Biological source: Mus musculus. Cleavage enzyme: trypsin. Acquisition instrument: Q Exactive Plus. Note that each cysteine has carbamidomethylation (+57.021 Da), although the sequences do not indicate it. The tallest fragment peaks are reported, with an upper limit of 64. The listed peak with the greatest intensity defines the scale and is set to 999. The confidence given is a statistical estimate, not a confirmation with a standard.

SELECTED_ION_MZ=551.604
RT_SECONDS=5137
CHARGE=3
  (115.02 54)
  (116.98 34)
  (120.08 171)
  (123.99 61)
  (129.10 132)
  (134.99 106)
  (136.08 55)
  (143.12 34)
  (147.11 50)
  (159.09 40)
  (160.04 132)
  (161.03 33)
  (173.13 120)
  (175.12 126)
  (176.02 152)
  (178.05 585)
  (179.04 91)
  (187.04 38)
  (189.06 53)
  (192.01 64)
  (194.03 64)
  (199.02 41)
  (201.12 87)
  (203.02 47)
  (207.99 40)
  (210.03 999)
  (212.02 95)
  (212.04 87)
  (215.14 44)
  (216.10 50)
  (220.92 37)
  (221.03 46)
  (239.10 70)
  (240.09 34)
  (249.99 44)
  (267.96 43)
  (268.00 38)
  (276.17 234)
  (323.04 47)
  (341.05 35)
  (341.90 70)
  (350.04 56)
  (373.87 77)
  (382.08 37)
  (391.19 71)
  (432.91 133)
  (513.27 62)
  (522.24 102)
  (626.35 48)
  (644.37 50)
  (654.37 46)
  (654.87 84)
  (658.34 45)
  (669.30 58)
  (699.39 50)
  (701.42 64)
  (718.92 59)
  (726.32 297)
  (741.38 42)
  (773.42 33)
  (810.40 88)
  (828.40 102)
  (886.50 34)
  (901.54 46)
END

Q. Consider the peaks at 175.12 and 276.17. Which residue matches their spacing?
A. The distance between the peaks is 101.05, which fits the residue mass of threonine (T), 101.05.

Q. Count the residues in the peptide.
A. Residue count: 15.

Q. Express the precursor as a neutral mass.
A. Applying (m/z − 1.00728) × 3 yields 1651.790 Da.

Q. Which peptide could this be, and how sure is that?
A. KPEGTIN(+0.98)SVGFMDTR [0.99]

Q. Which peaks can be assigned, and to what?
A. Imm-F = 120.08; y1 = 175.12; y2 = 276.17; y3 = 391.19; b5 = 513.27; y4 = 522.24; b6 = 626.35; y5 = 669.30; y6 = 726.32; b7 = 741.38; b8-H2O = 810.40; b8 = 828.40

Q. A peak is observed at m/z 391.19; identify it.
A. The peak at m/z 391.19 comes from y3, that is, the last 3 residues (DTR), charge 1+.

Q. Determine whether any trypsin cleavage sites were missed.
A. No missed sites.